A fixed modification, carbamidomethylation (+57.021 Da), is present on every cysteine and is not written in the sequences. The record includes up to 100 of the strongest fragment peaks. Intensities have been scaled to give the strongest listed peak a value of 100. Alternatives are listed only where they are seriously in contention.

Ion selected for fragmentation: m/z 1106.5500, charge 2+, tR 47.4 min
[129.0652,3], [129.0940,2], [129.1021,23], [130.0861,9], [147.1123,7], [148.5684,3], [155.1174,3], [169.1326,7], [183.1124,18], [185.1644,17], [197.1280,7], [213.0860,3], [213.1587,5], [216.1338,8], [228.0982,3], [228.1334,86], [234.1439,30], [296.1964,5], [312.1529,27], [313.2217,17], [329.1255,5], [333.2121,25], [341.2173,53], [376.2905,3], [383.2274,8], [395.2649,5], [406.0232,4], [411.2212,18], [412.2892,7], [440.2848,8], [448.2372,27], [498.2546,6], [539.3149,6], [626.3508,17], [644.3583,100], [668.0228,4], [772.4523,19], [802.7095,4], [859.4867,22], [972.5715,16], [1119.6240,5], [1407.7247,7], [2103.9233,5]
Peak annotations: y6 at 644.3583 | y2 at 234.1439 | y4 at 448.2372 | PVD internal at 312.1529 | y3 at 333.2121 | y1-H2O at 129.1021 | y8 at 859.4867 | y7 at 772.4523 | PVDV internal at 411.2212 | VL-CO internal at 185.1644 | y6-H2O at 626.3508 | y9 at 972.5715 | y1-NH3 at 130.0861 | y2-H2O at 216.1338 | y1 at 147.1123 | PV internal at 197.1280 | PV-CO internal at 169.1326 | PVDVS internal at 498.2546 | VL internal at 213.1587 | y10 at 1119.6240
Best hit: AVLVCDM[Oxidation]SSNFLSKPVDVSK [99%]
Molecular formula: C95H158N24O32S2 | Intensity explained: 60% | Protein: Phosphoserine aminotransferase (PSAT1, Q9Y617) | Position in protein: 171-190 | Protein's organism: Homo sapiens | Measured neutral mass: 2211.085 Da

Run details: Sampled organism(s): Homo sapiens. For these spectra the fragmentation method was HCD.